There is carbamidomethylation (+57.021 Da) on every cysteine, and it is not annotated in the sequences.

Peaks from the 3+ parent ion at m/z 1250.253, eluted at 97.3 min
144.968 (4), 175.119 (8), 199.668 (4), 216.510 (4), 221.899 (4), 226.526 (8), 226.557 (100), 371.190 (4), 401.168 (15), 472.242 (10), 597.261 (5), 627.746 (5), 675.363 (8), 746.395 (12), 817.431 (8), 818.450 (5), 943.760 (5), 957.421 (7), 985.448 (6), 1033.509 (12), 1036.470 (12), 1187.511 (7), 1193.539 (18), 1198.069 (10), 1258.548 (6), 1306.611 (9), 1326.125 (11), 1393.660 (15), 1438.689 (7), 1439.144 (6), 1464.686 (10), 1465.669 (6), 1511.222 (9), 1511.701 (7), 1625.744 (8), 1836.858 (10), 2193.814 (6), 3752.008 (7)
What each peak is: 175.119 y1+ +R, 675.363 y5+, 746.395 y6+ +A, 817.431 y7+ +A, 1033.509 y9+ +SE, 1193.539 y10+ +C, 1306.611 y11+ +L, 1393.660 y12+ +S, 1464.686 y13+ +A, 1836.858 y17+, 1326.125 y25++, 1511.222 y28++ +EQI, 401.168 b4+, 985.448 b9+, 597.261 b6-H2O+, 1438.689 b14-H2O+, 371.190 LEQ internal
Top hit: LGDDVDLEQIAADTHGYVGSDLASLCSEAAMQQIR
Certainty: 90%
Monoisotopic mass: 3747.7356 Da
Backbone bonds with an ion: 14 of 34
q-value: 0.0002
Protein: AAA ATPase (FOMPIDRAFT_1023434, S8FSC3)
Precursor neutral mass: 3747.737 Da

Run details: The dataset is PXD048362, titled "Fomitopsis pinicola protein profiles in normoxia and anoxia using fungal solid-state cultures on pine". organism=Fomitopsis pinicola. The proteins were cleaved with trypsin. Spectra were acquired on Orbitrap Exploris 480.